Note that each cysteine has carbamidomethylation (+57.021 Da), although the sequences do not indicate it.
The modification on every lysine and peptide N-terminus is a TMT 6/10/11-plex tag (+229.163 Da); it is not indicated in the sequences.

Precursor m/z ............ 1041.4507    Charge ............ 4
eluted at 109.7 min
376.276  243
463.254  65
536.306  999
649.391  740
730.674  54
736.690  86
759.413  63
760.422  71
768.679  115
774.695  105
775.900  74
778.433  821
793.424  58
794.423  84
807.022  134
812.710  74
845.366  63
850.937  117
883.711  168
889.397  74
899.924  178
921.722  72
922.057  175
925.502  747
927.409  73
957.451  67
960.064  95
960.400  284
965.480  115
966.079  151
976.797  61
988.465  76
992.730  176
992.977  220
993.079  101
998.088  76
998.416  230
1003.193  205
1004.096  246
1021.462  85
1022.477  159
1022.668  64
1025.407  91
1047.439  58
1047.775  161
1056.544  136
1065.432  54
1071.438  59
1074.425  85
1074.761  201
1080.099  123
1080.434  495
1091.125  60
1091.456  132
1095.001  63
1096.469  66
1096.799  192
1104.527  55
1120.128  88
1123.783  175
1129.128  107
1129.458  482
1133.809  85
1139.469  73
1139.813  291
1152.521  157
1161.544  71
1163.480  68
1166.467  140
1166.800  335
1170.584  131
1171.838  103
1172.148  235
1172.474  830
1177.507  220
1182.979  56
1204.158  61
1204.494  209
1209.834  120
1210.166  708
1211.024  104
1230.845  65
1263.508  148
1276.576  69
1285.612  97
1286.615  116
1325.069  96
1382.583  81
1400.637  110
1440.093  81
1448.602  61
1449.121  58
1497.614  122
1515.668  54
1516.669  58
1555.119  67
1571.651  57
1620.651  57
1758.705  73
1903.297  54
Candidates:
- ISYENEGHKS[+79.9663]DNEFDDNDDDDNMFEICK: 0.80
- IS[+79.9663]YENEGHKSDNEFDDNDDDDNMFEICK: 0.15
Species: Plasmodium falciparum | Neutral mass: 4161.774 Da
Peak identities (first sequence):
  376.276 y1 +K
  536.306 y2 +C
  649.391 y3 +I
  778.433 y4 +E
  925.502 y5 +F
  463.254 y5++
  1056.544 y6 +M
  1170.584 y7 +N
  1285.612 y8 +D
  1400.637 y9 +D
  1515.668 y10 +D
  1182.979 y17++
  1047.775 y21+++
  965.480 b6
  899.924 b11++
  1021.462 b13++ +NE
  1095.001 b14++ +F
  1152.521 b15++ +D
  768.679 b15+++
  807.022 b16+++ +D
  921.722 b19+++ +NDD
  960.064 b20+++ +D
  1080.099 b23+++ +DNM
  1129.128 b24+++ +F
  1172.148 b25+++ +E
  1209.834 b26+++ +I
  760.422 y4-H2O
  793.424 b10-H3PO4++
  850.937 b11-H3PO4++
  922.057 b19+++ isotope
  960.400 b20+++ isotope
  1172.474 b25+++ isotope
  1286.615 y8 isotope
  1516.669 y10 isotope

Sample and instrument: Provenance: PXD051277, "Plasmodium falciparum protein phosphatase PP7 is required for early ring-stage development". Taxon: Plasmodium falciparum 3D7. Sample details: strain: 3D7 DiCre PP7-HA:loxP; material: schizonts (saponin-lysed parasite pellet); medium: RPMI 1640 with Albumax II in human erythrocytes; extract: SMOAC phosphopeptide enrichment, basic reversed-phase fractionation; tmt channels: vehicle (DMSO) vs rapamycin-induced PP7 disruption, 5 each; fraction: fraction 4. The proteins had been digested by trypsin. MS2 spectra: CID, acquired on Orbitrap Eclipse.